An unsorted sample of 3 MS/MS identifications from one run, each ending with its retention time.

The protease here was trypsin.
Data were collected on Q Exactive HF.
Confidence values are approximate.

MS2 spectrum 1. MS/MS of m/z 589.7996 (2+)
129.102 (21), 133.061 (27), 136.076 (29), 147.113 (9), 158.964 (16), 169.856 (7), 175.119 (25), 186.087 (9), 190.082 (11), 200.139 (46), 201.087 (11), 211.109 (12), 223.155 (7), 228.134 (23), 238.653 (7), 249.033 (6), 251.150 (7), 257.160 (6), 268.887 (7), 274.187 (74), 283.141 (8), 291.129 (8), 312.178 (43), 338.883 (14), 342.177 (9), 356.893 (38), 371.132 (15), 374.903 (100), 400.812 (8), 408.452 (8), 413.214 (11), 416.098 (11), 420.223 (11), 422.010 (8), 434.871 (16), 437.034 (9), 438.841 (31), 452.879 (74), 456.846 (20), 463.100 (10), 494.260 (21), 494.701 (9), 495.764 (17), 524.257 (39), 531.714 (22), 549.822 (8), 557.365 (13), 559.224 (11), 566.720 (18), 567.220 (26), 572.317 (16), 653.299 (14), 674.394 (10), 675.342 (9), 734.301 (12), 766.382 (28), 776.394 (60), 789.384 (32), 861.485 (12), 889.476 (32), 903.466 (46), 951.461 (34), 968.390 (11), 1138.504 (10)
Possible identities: {"NLNALEPDHR": "secure"}
Ions assigned: 175.119 is y1, 200.139 is a2, 211.109 is b2-NH3, 228.134 is b2, 312.178 is y2, 342.177 is b3, 413.214 is b4, 524.257 is y4, 653.299 is y5, 766.382 is y6, 951.461 is y8
Eluted at 34.3 min

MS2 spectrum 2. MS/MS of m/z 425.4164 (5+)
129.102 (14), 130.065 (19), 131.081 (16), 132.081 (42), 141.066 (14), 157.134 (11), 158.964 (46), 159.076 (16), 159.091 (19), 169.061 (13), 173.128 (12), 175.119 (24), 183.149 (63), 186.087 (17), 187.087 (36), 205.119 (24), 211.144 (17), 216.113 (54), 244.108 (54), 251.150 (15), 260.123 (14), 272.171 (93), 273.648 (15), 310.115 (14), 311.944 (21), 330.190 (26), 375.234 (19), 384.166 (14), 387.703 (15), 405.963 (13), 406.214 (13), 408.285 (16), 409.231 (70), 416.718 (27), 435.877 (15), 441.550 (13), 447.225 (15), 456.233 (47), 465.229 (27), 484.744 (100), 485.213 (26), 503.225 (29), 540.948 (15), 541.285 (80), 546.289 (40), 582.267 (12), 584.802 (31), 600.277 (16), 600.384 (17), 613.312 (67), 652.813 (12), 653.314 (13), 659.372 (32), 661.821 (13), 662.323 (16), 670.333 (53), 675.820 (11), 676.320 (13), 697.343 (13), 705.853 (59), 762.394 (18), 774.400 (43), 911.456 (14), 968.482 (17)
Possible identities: {"GWSATPIANGSLGHDIHHPR": "secure"}
Ions assigned: 131.081 is internal SA-CO, 141.066 is internal SA-H2O, 159.076 is internal SA, 159.091 is Imm-W, 175.119 is y1, 183.149 is internal PI-CO, 186.087 is internal AN, 205.119 is y3++, 211.144 is internal PI, 216.113 is a2, 244.108 is b2, 251.150 is internal IH, 260.123 is internal SAT, 272.171 is y2, 273.648 is y4++, 310.115 is internal GHD, 330.190 is y5++, 384.166 is b4-H2O, 387.703 is y6++, 409.231 is y3, 447.225 is y12+++, 456.233 is y7++, 484.744 is y8++, 485.213 is b5-H2O, 503.225 is b5, 540.948 is y15+++, 541.285 is y9++, 546.289 is y4, 582.267 is b6-H2O, 584.802 is y10++, 600.277 is b6, 613.312 is y11++, 659.372 is y5, 661.821 is y12-NH3++, 662.323 is y12-NH3++ isotope, 670.333 is y12++, 697.343 is y13-NH3++, 705.853 is y13++, 762.394 is y14++, 774.400 is y6, 911.456 is y7, 968.482 is y8
Eluted at 39.3 min

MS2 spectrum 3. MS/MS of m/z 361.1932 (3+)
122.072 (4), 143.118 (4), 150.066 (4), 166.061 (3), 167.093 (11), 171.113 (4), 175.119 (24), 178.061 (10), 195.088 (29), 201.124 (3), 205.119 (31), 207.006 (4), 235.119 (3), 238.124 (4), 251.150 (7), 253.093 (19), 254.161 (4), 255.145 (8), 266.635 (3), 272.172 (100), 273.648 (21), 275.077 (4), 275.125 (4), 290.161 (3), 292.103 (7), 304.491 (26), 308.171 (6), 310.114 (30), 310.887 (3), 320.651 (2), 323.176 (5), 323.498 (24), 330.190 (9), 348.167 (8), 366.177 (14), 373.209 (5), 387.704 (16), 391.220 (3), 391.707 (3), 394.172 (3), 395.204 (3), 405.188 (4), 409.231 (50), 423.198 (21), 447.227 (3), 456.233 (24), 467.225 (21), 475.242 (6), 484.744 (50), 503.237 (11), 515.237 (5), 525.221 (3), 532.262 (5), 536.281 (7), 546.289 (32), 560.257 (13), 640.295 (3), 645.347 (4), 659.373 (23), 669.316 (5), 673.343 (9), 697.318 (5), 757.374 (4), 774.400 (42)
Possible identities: {"LGHDIHHPR": "secure"}
Ions assigned: 143.118 is a2, 167.093 is internal GH-CO, 171.113 is b2, 175.119 is y1, 195.088 is internal GH, 205.119 is y3++, 235.119 is internal HP, 251.150 is internal IH, 253.093 is internal HD, 254.161 is y2-H2O, 255.145 is y2-NH3, 272.172 is y2, 273.648 is y4++, 275.125 is internal HH, 290.161 is b3-H2O, 304.491 is y7+++, 308.171 is b3, 310.114 is internal GHD, 323.498 is y8+++, 330.190 is y5++, 366.177 is internal HDI, 387.704 is y6++, 391.220 is y3-H2O, 395.204 is a4, 405.188 is b4-H2O, 409.231 is y3, 423.198 is b4, 447.227 is y7-H2O++, 456.233 is y7++, 484.744 is y8++, 503.237 is internal HDIH, 536.281 is b5, 546.289 is y4, 645.347 is a6, 659.373 is y5, 673.343 is b6, 757.374 is y6-NH3, 774.400 is y6
Eluted at 22.3 min